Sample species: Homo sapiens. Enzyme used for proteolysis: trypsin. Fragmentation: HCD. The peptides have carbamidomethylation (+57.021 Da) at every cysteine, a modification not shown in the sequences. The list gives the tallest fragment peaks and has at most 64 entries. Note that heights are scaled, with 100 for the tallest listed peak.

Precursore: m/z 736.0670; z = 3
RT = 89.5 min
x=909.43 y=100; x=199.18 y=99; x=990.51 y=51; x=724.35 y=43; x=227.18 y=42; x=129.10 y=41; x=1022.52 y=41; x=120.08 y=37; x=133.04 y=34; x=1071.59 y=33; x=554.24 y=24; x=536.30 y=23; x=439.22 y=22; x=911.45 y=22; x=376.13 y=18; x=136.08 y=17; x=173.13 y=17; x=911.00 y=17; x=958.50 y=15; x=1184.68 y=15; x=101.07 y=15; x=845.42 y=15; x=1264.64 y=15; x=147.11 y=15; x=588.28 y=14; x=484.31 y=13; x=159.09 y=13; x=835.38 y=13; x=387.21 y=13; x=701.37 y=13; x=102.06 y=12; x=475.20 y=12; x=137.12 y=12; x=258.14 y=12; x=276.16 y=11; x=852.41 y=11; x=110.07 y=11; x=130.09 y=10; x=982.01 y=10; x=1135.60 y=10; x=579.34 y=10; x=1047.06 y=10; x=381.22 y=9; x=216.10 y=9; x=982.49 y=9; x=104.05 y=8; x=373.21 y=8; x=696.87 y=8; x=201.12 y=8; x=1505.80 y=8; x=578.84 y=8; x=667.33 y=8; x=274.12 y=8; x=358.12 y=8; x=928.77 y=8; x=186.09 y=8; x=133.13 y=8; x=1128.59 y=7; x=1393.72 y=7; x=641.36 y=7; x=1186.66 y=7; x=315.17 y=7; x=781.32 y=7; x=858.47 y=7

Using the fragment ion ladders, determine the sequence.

The neutral mass of the precursor (m/z 736.0670, 3+) is 2205.179 Da.

With water plus a proton (19.018) as the starting point, the y ladder from the C-terminus reads:
y1 147.11: +128.09 = K
y2 276.16: +129.05 = E
y3 439.22: +163.06 = Y
y4 554.24: +115.02 = D
y5 667.33: +113.09 = L/I
y6 724.35: +57.02 = G
y7 852.41: +128.06 = Q
y8 909.43: +57.02 = G
y9 1022.52: +113.09 = L/I
y10 1135.60: +113.08 = L/I
y11 1264.64: +129.04 = E
Subtract the last y ion from the whole peptide (MH+): 941.55 = an unread stretch

Start at 1.007 (a proton) and follow the b series from the N-terminus:
b2 227.18: +226.17 = possibly L/I + L/I
b3 387.21: +160.03 = C(+57.02)
b? 701.37: +314.16 = a gap (could be K + W, in either order)
b? 1071.59: +370.22 = an unread stretch
b? 1184.68: +113.09 = L/I

The complement of y 1264.64 lies 241.18 from b 701.37: a gap (could be K + L/I, in either order)

Result: {226.17}C{314.16}{241.18}ELLGQGLDYEK, incomplete where a mass is shown. Each L may be isoleucine.

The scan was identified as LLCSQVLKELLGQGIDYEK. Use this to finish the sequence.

226.17: LL, 226.168 by calculation
314.16: SQV, 314.159 by calculation
241.18: LK, 241.179 by calculation
Total: 2205.172 Da calculated, 2205.179 Da from the precursor.

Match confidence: 99%
Ion assignments: 147.11 y1; 276.16 y2; 439.22 y3; 554.24 y4; 667.33 y5; 724.35 y6; 852.41 y7; 909.43 y8; 1022.52 y9; 1135.60 y10; 1264.64 y11; 696.87 y12++; 990.51 y17++; 1047.06 y18++; 227.18 b2; 387.21 b3; 701.37 b6; 1071.59 b9; 536.30 b9++; 1184.68 b10; 129.10 y1-H2O; 130.09 y1-NH3; 258.14 y2-H2O; 835.38 y7-NH3; 858.47 y15-NH3++; 982.01 y17-NH3++; 199.18 a2; 186.09 internal-GQ; 216.10 internal-SQ; 274.12 internal-LC; 315.17 internal-SQV; 358.12 internal-CSQ-H2O; 376.13 internal-CSQ; 475.20 internal-CSQV; 484.31 internal-LKEL; 101.07 immonium Q; 102.06 immonium E; 133.04 immonium C(cam); 136.08 immonium Y